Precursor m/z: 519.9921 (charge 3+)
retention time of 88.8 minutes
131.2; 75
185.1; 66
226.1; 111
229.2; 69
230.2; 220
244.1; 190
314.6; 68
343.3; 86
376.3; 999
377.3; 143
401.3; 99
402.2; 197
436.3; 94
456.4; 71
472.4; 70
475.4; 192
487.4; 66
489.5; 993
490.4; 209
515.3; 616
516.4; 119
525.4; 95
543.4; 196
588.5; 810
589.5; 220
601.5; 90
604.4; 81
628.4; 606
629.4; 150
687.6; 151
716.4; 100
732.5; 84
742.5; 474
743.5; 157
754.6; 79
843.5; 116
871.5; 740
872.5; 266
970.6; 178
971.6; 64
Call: (+229.16)-GDIINEVVLK(+229.16)
Confidence in the match: 0.99
Formula: C65[13C]8H126N14[15N]2O20; Theoretical neutral mass: 1556.9543 Da; Precursor mass error: +0.1 ppm; Backbone bonds with an ion: 8 of 9; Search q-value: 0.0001; Organism: Homo sapiens; Order not fixed by the main ion series: G1-D2
Annotated peaks: 376.3 [y1], 377.3 [y1 13C], 402.2 [b2], 436.3 [b6^2], 472.4 [y2-NH3], 487.4 [a3], 489.5 [y2], 490.4 [y2 13C], 515.3 [b3], 516.4 [b3 13C], 588.5 [y3], 589.5 [y3 13C], 628.4 [b4], 629.4 [b4 13C], 687.6 [y4], 742.5 [b5], 743.5 [b5 13C], 871.5 [b6], 872.5 [b6 13C], 970.6 [b7], 971.6 [b7 13C]

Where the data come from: Taxon: Homo sapiens. Protein digestion was performed with trypsin. Peptides were fragmented with HCD and the spectra were recorded on Orbitrap Fusion. Low-resolution MS/MS; allow 0.5 m/z on fragment masses.